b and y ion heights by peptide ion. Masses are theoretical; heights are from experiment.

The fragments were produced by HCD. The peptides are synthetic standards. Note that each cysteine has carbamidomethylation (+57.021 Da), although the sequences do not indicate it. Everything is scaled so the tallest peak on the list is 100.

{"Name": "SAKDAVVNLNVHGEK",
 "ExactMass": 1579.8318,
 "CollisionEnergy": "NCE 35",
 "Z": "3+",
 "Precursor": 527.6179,
 "peaks": {"147.1128": [100, "y_1"], "159.0764": [39, "b_2"], "276.1554": [15, "y_2"], "287.1714": [8, "b_3"], "333.1768": [55, "y_3"], "393.2112": [12, "b_8^2+"], "398.7192": [12, "y_7^2+"], "402.1983": [21, "b_4"], "455.7407": [17, "y_8^2+"], "470.2358": [56, "y_4"], "473.2354": [44, "b_5"], "505.2749": [13, "y_9^2+"], "569.3042": [31, "y_5"], "572.3038": [92, "b_6"], "590.3276": [12, "y_11^2+"], "647.8411": [10, "y_12^2+"], "671.3723": [36, "b_7"], "683.3471": [64, "y_6"], "785.4152": [19, "b_8"], "796.4312": [39, "y_7"], "910.4741": [35, "y_8"]}}

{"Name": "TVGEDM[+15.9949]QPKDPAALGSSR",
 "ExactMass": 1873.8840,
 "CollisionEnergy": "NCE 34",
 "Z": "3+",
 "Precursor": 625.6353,
 "peaks": {"175.1190": [21, "y_1"], "201.1234": [45, "b_2"], "258.1448": [6, "b_3"], "262.1510": [4, "y_2"], "379.7114": [4, "y_8^2+"], "406.2045": [21, "y_4"], "519.2885": [16, "y_5"], "549.7988": [15, "y_11^2+"], "590.3256": [15, "y_6"], "687.3457": [22, "y_13^2+"], "744.8592": [20, "y_14^2+"], "758.4155": [80, "y_8"], "809.3805": [9, "y_15^2+"], "837.8912": [100, "y_16^2+"], "873.4424": [18, "y_9"], "1098.5902": [43, "y_11"]}}

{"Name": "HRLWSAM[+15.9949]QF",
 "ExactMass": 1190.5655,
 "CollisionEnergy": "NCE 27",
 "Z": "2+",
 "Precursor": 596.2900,
 "peaks": {"166.0863": [18, "y_1"], "294.1448": [15, "y_2"], "294.1673": [16, "b_2"], "376.2036": [11, "b_6^2+"], "407.2514": [8, "b_3"], "441.1802": [16, "y_3"], "449.7213": [74, "b_7^2+"], "512.2173": [3, "y_4"], "513.7505": [100, "b_8^2+"], "593.3307": [42, "b_4"], "599.2494": [9, "y_5"], "680.3627": [15, "b_5"], "751.3998": [47, "b_6"], "785.3287": [4, "y_6"], "898.4352": [90, "b_7"], "1026.4938": [11, "b_8"], "1054.5139": [6, "y_8"]}}